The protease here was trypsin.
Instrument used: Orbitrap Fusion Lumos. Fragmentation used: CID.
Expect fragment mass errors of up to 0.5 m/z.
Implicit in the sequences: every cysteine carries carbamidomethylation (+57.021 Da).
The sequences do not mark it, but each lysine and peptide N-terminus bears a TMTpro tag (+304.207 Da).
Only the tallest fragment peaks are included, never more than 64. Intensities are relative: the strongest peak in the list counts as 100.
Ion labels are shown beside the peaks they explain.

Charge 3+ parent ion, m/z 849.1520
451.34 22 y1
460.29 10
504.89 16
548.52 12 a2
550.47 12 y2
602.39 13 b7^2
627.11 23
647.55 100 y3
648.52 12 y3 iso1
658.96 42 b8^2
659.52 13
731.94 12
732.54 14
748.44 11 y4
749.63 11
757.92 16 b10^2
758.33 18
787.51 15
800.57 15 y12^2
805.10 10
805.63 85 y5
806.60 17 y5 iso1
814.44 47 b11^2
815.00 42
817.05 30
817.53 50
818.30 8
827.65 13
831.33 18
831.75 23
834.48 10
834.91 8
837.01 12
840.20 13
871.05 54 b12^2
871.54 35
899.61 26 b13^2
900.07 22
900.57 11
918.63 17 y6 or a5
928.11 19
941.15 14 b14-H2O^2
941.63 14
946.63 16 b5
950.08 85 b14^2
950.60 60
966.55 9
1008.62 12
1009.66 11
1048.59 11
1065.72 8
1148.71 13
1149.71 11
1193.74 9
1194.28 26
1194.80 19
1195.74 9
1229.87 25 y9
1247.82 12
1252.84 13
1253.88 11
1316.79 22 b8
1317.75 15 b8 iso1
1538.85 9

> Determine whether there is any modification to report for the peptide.
No, there is none to report.

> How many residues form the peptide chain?
17 residues long.

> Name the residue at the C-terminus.
The residue is lysine (K).

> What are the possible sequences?
DRCPLPCIPTLIGTPVK (near certain, 99%)

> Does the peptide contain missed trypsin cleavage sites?
The number of missed sites is 1: after R2.